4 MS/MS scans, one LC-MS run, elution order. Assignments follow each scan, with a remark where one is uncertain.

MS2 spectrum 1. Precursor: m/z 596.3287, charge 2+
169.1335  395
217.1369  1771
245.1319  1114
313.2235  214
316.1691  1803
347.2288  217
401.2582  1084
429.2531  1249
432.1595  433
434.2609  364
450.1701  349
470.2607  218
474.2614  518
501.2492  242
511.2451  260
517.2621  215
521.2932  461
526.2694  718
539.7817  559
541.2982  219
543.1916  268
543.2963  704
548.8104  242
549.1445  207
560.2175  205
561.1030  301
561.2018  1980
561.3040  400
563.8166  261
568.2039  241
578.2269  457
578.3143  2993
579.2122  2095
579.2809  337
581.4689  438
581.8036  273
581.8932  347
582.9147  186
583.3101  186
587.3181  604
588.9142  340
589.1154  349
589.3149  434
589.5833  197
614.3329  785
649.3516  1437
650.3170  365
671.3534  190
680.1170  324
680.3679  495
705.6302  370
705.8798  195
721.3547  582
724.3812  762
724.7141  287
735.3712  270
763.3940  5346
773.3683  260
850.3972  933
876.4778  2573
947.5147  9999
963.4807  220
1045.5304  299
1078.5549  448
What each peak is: 217.1369 -> a2; 245.1319 -> b2; 316.1691 -> b3; 347.2288 -> y3; 401.2582 -> a4; 429.2531 -> b4; 434.2609 -> y4; 474.2614 -> y10^2+; 521.2932 -> y5; 526.2694 -> b5-17; 539.7817 -> y11^2+; 543.2963 -> b5; 578.3143 -> y6; 587.3181 -> p-18^2+; 614.3329 -> b6; 649.3516 -> y7; 671.3534 -> b7; 763.3940 -> y8; 876.4778 -> y9; 947.5147 -> y10; 1045.5304 -> b11; 1078.5549 -> y11
Best hit: IMAINAGSSSLK
Confidence in the match: secure
Formula: C50H90N14O17S; Intensity explained: 67%; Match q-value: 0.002

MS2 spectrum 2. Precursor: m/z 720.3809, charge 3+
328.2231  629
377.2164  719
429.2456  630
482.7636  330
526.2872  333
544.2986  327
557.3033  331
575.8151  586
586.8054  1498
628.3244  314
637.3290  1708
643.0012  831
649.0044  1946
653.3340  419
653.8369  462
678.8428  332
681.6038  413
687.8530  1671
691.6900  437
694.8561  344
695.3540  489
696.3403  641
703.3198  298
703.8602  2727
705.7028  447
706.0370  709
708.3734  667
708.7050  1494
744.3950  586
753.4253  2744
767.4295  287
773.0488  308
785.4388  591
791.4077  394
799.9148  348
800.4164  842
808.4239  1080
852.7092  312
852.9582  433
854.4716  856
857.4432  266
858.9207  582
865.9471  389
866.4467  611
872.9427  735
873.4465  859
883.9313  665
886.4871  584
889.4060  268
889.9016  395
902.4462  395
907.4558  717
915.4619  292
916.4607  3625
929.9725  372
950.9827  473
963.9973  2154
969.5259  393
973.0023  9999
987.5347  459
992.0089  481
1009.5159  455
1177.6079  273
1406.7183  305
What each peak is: no ion series assigned
Best hit: none found

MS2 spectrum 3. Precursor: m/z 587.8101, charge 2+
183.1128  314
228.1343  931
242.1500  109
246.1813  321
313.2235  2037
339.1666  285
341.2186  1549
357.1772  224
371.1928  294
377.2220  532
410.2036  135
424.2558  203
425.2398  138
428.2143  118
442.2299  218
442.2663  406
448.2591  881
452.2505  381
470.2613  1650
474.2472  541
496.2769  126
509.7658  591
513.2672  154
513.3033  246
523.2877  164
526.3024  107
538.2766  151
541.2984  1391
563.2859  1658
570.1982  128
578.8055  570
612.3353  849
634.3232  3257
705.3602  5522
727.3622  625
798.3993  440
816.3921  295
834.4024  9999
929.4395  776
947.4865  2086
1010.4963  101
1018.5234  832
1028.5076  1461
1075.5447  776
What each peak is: 228.1343 -> b3; 242.1500 -> internal-GAI; 246.1813 -> y2; 313.2235 -> a4; 341.2186 -> b4; 371.1928 -> internal-GAIE; 377.2220 -> y3; 442.2663 -> a5; 448.2591 -> y4; 452.2505 -> b5-18; 470.2613 -> b5; 474.2472 -> y9^2+; 509.7658 -> y10^2+; 513.3033 -> a6; 523.2877 -> b6-18; 538.2766 -> y11^2+; 541.2984 -> b6; 563.2859 -> y5; 578.8055 -> p-18^2+; 612.3353 -> b7; 634.3232 -> y6; 705.3602 -> y7; 727.3622 -> b8; 798.3993 -> b9; 816.3921 -> y8-18; 834.4024 -> y8; 929.4395 -> b10; 947.4865 -> y9; 1010.4963 -> b11-18; 1018.5234 -> y10; 1028.5076 -> b11; 1075.5447 -> y11
Best hit: VGAIEAADAMVK
Confidence in the match: secure
Formula: C50H87N13O17S; Intensity explained: 95%; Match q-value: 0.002; Peptide ends: one end was not made by the enzyme

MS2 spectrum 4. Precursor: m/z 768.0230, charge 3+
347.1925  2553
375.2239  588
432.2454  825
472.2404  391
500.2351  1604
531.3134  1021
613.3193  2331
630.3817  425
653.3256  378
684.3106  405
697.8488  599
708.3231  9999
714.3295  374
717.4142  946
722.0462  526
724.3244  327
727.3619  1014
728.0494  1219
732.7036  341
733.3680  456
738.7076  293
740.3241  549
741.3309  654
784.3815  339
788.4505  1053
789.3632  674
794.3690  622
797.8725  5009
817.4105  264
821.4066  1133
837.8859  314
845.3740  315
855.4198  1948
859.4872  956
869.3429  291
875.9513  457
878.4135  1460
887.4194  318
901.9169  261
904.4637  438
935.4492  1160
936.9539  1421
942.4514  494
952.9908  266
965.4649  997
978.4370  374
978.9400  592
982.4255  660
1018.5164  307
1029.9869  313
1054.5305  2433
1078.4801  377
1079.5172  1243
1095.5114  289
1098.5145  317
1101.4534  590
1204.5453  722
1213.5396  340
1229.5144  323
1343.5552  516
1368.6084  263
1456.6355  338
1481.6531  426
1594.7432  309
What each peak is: 347.1925 -> y3; 472.2404 -> a5; 500.2351 -> b5; 613.3193 -> b6; 708.3231 -> y6; 724.3244 -> y12^2+; 727.3619 -> b7; 784.3815 -> b8; 821.4066 -> y7; 845.3740 -> y15^2+; 855.4198 -> b9; 901.9169 -> y16^2+; 935.4492 -> y8; 942.4514 -> b10; 1098.5145 -> y9; 1204.5453 -> b12; 1213.5396 -> y10; 1481.6531 -> b14; 1594.7432 -> b15
Best hit: AAEDIINGASFDYNLPC[+47.9847]IAEK
Confidence in the match: probable
Formula: C99H152N24O37S; Intensity explained: 44%

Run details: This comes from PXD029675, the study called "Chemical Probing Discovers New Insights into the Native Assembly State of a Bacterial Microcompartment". The sample originates from Salmonella enterica subsp. enterica serovar Typhimurium str. LT2. Sample conditions: strain: LT2; treatment: DSSO cross-linker. Enzyme: trypsin. Spectra were acquired by CID fragmentation; the instrument was Orbitrap Fusion Lumos.